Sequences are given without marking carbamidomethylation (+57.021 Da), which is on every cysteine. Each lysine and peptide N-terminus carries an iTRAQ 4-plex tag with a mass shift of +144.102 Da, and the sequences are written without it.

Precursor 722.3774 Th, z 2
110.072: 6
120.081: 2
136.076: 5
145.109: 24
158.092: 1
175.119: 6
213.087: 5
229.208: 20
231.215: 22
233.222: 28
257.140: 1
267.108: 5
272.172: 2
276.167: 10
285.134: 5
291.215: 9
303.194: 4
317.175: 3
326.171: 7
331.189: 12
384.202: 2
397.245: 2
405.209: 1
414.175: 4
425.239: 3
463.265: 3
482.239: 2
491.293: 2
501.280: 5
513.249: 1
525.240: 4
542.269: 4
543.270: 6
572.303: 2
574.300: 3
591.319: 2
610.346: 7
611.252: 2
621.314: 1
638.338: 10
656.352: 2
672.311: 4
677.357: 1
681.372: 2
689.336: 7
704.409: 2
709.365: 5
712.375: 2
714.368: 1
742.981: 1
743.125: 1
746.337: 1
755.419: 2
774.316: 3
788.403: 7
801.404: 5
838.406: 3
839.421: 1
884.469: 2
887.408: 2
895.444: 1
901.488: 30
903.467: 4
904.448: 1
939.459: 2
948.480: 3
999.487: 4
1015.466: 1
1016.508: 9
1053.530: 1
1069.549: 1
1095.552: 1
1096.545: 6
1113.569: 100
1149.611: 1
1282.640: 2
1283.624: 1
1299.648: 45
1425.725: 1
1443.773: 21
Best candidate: WPDIVFHETR
Conf.: 0.99
PTMs: only the fixed ones
Molecular formula: C65[13C]3H98N17[15N]O17
Error: -1.8 ppm
Bonds covered: 9 of 9
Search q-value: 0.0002
Neutral mass: 1442.740 Da
Ion assignments:
1113.57 y9
901.49 y7
145.11 cleaved tag
331.19 b1
638.34 b4-H2O
276.17 y2
1016.51 y8
326.17 internal PDI
788.40 y6
689.34 y5
543.27 b3
110.07 imm(H)
1096.55 y9-NH3
175.12 y1
285.13 internal FH
213.09 internal PD
267.11 internal HE
709.37 internal PDIVFH
525.24 y4-NH3
999.49 y8-NH3
414.18 internal FHE
303.19 a1
672.31 y5-NH3
542.27 y4
425.24 internal PDIV
656.35 b4
755.42 b5
120.08 imm(F)
384.20 internal VFH
405.21 y3
513.25 internal VFHE
1095.55 y9-H2O
257.14 internal FH-CO
158.09 y1-NH3

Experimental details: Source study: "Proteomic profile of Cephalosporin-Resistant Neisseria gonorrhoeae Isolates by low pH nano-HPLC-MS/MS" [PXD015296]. Sample species: Neisseria gonorrhoeae. Conditions of this sample: material: cells; medium: GC agar; time: 20 h growth; extract: whole-cell lysate, tryptic peptides; itraq channels: reference strain ATCC 49226 (114) and three cephalosporin-resistant clinical isolates (115, 116, 117). Peptides were produced with trypsin as the protease. MS used: Q Exactive.